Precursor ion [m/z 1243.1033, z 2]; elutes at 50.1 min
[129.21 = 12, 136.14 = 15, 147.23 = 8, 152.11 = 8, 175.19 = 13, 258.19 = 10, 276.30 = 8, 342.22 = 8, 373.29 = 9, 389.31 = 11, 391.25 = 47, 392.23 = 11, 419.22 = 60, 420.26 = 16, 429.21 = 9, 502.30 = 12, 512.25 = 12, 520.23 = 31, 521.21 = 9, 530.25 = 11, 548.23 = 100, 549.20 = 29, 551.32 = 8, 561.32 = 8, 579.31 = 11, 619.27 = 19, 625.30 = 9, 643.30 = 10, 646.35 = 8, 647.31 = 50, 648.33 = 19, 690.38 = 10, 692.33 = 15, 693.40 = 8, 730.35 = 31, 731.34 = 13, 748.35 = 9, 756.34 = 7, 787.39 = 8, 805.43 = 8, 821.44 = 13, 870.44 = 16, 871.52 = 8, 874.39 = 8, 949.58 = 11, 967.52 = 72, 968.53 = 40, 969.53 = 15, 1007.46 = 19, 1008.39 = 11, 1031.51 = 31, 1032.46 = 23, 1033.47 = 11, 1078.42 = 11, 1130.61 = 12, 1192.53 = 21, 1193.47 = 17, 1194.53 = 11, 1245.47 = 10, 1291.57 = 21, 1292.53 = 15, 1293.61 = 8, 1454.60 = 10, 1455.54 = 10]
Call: (-17.03)-QLGHEVTGSDANVYPPM(+15.99)STLLEK - 0.99
Elemental formula: C108H169N27O38S | Precursor mass error: +3.1 ppm | Explained intensity: 64% | Backbone bonds with an ion: 15 of 22 | Source protein: UDP-N-acetylmuramate--L-alanyl-gamma-D-glutamyl-meso-2,6-diaminoheptandioate ligase (mpl, P37773) | Residues: 22-44 | Precursor neutral mass: 2484.192 Da | Residues the ladder does not order: Q1-H4, S9-D10, P15-M17, S18-T19
Peak assignments: 136.14: immonium Y | 147.23: y1 | 258.19: y2-H2O | 276.30: y2 | 389.31: y3 | 391.25: a4 | 419.22: b4 | 420.26: b4+i | 502.30: y4 | 520.23: a5 | 530.25: b5-H2O | 548.23: b5 | 549.20: b5+i | 619.27: a6 | 646.35: b13(2+) | 647.31: b6 | 648.33: b6+i | 690.38: y6 | 730.35: b7-H2O | 748.35: b7 | 787.39: b8-H2O | 805.43: b8 | 874.39: b9-H2O | 1007.46: b10 | 1008.39: b10+i | 1031.51: y9 | 1032.46: y9+i | 1078.42: b11 | 1192.53: b12 | 1193.47: b12+i | 1291.57: b13 | 1292.53: b13+i | 1454.60: b14 | 1455.54: b14+i

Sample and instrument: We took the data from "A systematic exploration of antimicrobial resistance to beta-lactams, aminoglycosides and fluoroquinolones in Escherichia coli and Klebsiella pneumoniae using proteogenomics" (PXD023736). Biological source: Escherichia coli. Sample details: material: cell pellet; medium: Mueller-Hinton II broth; time: overnight culture. Protease: trypsin. The measurements used Orbitrap Fusion Lumos as the mass spectrometer and HCD for fragmentation. MS2 resolution: low (0.5 m/z tolerance).